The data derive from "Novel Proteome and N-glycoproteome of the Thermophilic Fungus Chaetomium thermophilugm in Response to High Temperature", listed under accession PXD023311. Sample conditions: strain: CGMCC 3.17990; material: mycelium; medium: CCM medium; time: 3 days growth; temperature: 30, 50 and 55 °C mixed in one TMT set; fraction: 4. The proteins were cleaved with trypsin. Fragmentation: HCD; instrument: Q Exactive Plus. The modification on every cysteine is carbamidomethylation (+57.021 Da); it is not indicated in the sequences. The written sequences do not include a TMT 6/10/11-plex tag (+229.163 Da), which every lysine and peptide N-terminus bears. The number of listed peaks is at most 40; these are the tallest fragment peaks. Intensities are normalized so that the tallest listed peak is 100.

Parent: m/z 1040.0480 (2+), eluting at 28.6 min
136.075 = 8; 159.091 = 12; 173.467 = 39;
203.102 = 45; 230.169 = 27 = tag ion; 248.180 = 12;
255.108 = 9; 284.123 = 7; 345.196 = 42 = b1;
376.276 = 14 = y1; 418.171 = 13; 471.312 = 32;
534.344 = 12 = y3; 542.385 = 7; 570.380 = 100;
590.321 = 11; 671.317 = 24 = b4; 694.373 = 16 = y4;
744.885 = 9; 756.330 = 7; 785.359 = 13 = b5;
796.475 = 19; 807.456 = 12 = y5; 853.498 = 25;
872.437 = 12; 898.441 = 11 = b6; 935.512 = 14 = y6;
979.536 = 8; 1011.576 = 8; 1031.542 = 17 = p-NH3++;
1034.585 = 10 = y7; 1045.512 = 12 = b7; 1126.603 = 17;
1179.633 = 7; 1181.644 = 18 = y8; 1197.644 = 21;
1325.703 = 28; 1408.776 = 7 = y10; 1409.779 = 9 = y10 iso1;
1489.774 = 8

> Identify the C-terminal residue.
That is lysine (K).

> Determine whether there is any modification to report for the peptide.
Negative.

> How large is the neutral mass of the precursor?
The neutral mass is 2078.081 Da, from (m/z − 1.00728) × 2.

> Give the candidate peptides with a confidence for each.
{"DPNDNIFVQLCGTK": "high"}